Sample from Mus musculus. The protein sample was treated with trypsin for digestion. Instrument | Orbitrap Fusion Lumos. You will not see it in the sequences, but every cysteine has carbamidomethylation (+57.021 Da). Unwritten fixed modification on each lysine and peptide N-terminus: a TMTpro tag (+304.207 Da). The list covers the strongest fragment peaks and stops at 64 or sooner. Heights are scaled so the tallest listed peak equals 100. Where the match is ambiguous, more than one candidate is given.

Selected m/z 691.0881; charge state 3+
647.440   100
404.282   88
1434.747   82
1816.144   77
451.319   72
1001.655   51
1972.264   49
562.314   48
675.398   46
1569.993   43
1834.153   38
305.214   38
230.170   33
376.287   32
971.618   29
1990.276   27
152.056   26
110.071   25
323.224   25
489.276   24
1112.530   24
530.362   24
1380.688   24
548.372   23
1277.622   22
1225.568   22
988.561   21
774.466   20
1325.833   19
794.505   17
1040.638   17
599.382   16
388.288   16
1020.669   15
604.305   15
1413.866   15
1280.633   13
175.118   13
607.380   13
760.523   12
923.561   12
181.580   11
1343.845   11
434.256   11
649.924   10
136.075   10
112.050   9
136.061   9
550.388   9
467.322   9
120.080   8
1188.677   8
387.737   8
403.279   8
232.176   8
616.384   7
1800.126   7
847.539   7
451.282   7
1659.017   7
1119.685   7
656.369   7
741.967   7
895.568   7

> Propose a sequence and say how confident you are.
  VPKS[+79.9663]PNLPVK	0.99

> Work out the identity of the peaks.
451.319 = y1, 550.388 = y2, 647.440 = y3, 760.523 = y4, 971.618 = y6, 404.282 = b1, 467.322 = b3²⁺, 656.369 = b6²⁺, 1040.638 = y7-H3PO4, 1569.993 = y9-H3PO4, 607.380 = b6-H3PO4²⁺, 376.287 = a1, 305.214 = whole tag

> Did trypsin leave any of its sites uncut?
The number of missed sites is 1: after K3.

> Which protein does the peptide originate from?
Terminal uridylyltransferase 4 (Tut4, B2RX14), residues 128 to 137.